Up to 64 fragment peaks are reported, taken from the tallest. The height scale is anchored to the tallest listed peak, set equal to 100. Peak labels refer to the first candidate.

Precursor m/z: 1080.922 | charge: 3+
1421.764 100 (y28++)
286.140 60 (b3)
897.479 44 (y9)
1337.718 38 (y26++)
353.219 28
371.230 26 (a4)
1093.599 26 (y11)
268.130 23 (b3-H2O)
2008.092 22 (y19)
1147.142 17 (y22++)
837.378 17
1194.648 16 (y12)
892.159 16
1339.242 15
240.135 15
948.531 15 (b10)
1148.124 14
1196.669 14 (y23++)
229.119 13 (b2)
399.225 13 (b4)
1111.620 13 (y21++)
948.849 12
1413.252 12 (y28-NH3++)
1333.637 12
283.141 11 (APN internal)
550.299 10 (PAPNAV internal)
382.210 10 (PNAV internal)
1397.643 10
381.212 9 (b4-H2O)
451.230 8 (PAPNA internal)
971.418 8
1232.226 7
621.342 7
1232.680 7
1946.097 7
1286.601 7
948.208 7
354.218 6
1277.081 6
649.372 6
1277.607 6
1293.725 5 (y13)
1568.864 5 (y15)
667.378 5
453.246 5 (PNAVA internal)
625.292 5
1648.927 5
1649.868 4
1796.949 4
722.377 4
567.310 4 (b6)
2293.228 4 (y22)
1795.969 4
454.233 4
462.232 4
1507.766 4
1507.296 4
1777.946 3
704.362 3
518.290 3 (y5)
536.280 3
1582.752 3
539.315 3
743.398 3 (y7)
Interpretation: EVGIPAPNAVATLPDNIKFVTPVPGPQGKEGK
Assignment confidence: 90%
Elemental formula: C147H238N38O44; Calculated monoisotopic mass: 3239.7554 Da; Share of listed intensity explained: 66%; Residues whose order the peaks leave open: E1-V2, P5-A6, P7-A9, T12-L13, P14-I17, K18-F19, P22-V23, P24-G25, P26-Q27, G28-K32

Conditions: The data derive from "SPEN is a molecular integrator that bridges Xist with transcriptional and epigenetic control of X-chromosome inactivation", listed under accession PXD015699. The sample analysed here came from Mus musculus. Recorded for this sample: material: nuclear extract; extract: GFP-trap immunoprecipitate. Cleavage enzyme: trypsin. MS/MS on Q Exactive HF-X, fragmentation by HCD.